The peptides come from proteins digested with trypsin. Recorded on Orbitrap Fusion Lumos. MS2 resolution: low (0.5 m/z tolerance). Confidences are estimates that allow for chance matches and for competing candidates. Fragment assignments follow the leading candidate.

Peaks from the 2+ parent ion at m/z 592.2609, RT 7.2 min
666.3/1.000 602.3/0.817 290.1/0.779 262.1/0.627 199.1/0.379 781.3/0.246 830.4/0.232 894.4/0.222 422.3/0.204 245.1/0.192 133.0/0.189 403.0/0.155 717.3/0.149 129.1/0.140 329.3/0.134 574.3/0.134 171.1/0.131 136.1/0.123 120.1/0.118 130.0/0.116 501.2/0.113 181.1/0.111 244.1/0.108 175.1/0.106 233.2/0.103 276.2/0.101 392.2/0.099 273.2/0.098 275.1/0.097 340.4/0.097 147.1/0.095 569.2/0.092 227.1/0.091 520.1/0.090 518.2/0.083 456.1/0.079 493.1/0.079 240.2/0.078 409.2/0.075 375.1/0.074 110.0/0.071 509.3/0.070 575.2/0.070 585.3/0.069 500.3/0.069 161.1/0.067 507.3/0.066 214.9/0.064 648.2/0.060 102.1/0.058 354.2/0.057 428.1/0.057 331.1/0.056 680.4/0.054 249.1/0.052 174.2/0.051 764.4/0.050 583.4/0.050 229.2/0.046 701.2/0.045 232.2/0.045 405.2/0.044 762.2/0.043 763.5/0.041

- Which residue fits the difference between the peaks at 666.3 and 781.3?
  The difference is 115.0, which corresponds to aspartate (D), residue mass 115.0.

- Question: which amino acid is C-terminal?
  Lysine [K].

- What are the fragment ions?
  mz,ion
147.1,y1 +K
275.1,y2 +Q
422.3,y3 +F
569.2,y4 +M[Oxidation]
666.3,y5 +P
781.3,y6 +D
894.4,y7 +I
290.1,b2 +C[Carbamidomethyl]E
403.0,b3 +I
518.2,b4 +D
762.2,b6 +PM[Oxidation]
129.1,y1-18
405.2,y3-17
648.2,y5-18
500.3,b4-18
133.0,a1
262.1,a2
375.1,a3
583.4,precursor-18(2+)
120.1,immonium F

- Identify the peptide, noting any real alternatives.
  C[Carbamidomethyl]EIDPM[Oxidation]FQK (confidence 99%)

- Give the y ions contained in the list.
  y1, y2, y3, y4, y5, y6 and y7.

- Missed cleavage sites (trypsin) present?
  The peptide contains none.